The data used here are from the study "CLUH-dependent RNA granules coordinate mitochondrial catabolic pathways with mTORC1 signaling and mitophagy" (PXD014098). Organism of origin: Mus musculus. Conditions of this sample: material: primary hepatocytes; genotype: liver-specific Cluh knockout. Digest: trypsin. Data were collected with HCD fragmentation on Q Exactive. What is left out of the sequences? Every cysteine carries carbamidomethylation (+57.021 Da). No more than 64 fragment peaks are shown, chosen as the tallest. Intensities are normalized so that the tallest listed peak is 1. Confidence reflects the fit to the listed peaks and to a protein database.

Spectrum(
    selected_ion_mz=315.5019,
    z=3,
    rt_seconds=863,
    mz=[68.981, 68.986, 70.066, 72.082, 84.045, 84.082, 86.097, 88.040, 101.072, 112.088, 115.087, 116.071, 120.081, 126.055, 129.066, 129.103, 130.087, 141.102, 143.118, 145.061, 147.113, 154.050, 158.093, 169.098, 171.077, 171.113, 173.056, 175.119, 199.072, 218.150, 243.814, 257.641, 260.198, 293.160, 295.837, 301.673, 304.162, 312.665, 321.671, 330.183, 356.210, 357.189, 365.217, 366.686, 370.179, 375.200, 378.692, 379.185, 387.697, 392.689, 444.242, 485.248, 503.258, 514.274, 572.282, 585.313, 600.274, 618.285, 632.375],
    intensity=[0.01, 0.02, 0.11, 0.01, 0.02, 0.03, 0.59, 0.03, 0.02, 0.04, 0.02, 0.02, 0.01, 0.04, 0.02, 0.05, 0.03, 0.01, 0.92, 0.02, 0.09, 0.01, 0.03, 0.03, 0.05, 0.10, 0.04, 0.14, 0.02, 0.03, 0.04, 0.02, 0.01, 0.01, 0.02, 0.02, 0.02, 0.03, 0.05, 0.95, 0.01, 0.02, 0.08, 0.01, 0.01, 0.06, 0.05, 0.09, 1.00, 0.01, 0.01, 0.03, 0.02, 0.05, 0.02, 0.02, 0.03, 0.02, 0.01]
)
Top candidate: GLDGARAER
Match confidence: 99%
Modifications: none | Calculated monoisotopic mass: 943.4835 Da | Precursor mass error: +0.3 ppm | Explained intensity: 82% | Bond coverage: 7 of 8 | Stretches of unproven order: A5-R6
Fragment matches:
m/z 387.697: y_7++
m/z 330.183: y_6++
m/z 143.118: a_2
m/z 86.097: immonium L/I
m/z 175.119: y_1
m/z 171.113: b_2
m/z 379.185: y_7-NH3++
m/z 375.200: y_3
m/z 378.692: y_7-H2O++
m/z 514.274: y_4-NH3
m/z 321.671: y_6-NH3++
m/z 173.056: int(DG)
m/z 112.088: immonium R-NH3
m/z 158.093: y_1-NH3
m/z 88.040: immonium D
m/z 101.072: int(GA-CO)
m/z 145.061: int(DG-CO)
m/z 357.189: y_3-H2O
m/z 84.045: immonium E-H2O
m/z 129.066: int(GA)
m/z 304.162: y_2
m/z 585.313: y_5-NH3
m/z 257.641: y_4-NH3++
m/z 301.673: y_5++
m/z 444.242: y_8++
m/z 293.160: y_5-NH3++